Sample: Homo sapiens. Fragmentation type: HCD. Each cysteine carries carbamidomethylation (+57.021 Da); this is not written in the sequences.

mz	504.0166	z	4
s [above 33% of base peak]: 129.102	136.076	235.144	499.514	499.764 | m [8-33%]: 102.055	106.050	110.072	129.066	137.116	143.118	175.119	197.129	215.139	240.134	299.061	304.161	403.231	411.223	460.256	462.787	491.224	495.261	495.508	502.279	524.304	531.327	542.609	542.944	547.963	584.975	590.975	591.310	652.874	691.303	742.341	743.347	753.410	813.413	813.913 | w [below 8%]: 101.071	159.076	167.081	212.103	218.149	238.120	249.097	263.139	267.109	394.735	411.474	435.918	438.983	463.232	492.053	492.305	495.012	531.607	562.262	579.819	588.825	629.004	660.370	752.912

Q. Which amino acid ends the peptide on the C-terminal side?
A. The residue is arginine (R).

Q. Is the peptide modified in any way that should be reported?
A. No, none to report.

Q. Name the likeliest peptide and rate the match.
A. EIEHAEKEKMKEKVER
How sure: 0.99

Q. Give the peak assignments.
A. y1 175.119, y2 304.161, y3 403.231, y4 531.327, y5 660.370, y6++ 394.735, y7++ 460.256, y8++ 524.304, y9++ 588.825, y10++ 652.874, y12++ 752.912, y12+++ 502.279, y13+++ 547.963, y13++++ 411.223, y14+++ 590.975, y9-H2O++ 579.819, b4-H2O 491.224, b5-H2O 562.262, b6-H2O 691.303, a1 102.055, a2 215.139, precursor-H2O++++ 499.514, precursor-NH3++++ 499.764, int EH-H2O 249.097, int EH 267.109, Imm-H 110.072, y13++++ M+1 411.474, y14+++ M+1 591.310, y12++ M+1 753.410